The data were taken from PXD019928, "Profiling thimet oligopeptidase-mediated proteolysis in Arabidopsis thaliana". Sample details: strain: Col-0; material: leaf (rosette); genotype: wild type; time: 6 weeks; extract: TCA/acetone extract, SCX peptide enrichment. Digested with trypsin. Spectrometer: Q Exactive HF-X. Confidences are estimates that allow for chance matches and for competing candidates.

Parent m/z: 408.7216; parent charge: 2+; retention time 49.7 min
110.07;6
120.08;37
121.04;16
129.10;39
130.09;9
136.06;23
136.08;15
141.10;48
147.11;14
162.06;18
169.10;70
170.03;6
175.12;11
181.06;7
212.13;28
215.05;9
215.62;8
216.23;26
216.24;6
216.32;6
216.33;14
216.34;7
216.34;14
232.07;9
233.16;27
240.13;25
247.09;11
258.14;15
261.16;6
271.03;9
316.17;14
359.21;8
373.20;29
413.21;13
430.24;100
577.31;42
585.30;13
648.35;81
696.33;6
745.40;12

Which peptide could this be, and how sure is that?
APAFPGTR 99%

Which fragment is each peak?
immonium F (120.08), a(2) (141.10), b(2) (169.10), y(1) (175.12), y(4)++ (215.62), b(3) (240.13), internal-PAF (316.17), y(7)++ (373.20), y(4)-NH3 (413.21), y(4) (430.24), y(5) (577.31), y(6) (648.35), y(7) (745.40)

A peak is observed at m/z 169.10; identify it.
That peak, m/z 169.10, is b(2): the first 2 residues (AP), charge 1+.

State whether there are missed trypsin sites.
No site was missed.